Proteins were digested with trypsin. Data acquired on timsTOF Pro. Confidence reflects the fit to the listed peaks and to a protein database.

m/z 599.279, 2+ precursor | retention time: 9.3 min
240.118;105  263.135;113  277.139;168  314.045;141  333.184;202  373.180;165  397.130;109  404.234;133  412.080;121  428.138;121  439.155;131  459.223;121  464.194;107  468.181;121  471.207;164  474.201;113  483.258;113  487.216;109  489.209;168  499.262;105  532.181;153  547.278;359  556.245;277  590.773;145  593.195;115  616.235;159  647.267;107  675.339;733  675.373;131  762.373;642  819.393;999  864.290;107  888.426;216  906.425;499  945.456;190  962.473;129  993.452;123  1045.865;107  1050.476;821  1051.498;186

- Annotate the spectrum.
  333.18 = y3 +SAR, 547.28 = y5 +VD, 675.34 = y6 +Q, 762.37 = y7 +S, 819.39 = y8 +G, 906.43 = y9 +S, 993.45 = y10 +S, 1050.48 = y11 +G, 373.18 = y7-NH3++, 888.43 = y9-H2O

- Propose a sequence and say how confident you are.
  FGSSGSQVDSAR
ID confidence: confident, 99%
Alternatives: none found

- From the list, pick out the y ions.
  y3, y5, y6, y7, y8, y9, y10 and y11.

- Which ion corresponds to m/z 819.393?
  The peak at m/z 819.393 is the ion y8, which here means the last 8 residues (GSQVDSAR), charge 1+.